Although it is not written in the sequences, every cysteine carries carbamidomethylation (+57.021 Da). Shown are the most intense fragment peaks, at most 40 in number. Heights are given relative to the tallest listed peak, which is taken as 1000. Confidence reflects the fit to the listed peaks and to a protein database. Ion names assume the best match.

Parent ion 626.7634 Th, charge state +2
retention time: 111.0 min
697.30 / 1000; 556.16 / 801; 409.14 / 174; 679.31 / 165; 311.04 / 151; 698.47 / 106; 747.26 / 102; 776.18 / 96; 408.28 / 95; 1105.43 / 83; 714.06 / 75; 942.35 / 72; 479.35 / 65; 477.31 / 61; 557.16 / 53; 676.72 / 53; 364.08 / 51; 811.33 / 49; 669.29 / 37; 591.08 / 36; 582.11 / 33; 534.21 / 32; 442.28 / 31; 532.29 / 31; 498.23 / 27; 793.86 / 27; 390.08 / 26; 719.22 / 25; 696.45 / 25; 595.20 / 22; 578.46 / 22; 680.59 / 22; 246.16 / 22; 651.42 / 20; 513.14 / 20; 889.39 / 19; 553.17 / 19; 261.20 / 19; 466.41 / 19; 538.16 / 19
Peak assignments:
311.04: y2
364.08: b3
442.28: y3
477.31: b4
534.21: b5
538.16: y4-H2O
556.16: y4
557.16: y4 M+1
669.29: a6
679.31: b6-H2O
697.30: b6
698.47: b6 M+1
719.22: y5
776.18: y6
811.33: b7
942.35: b8
1105.43: b9
Putative peptide: TDFLGYNMYE (prob. 0.99)
Molecular formula: C57H77N11O19S
Theoretical neutral mass: 1251.5118 Da
Error: +0.4 ppm
Backbone bonds with an ion: 7 of 9
Protein match: 1,3-beta-glucanosyltransferase gas2 (gas2, Q9USU5)
Protein positions: 224-233
Species: Schizosaccharomyces pombe
Measured neutral mass: 1251.512 Da
Order taken from the database: T1-F3

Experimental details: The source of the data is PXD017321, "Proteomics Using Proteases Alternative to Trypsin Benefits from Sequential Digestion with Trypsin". The sample was taken from Schizosaccharomyces pombe OY26. Instrument and fragmentation method: LTQ Orbitrap Elite, CID. Fragment masses are of low resolution, good to about 0.5 m/z.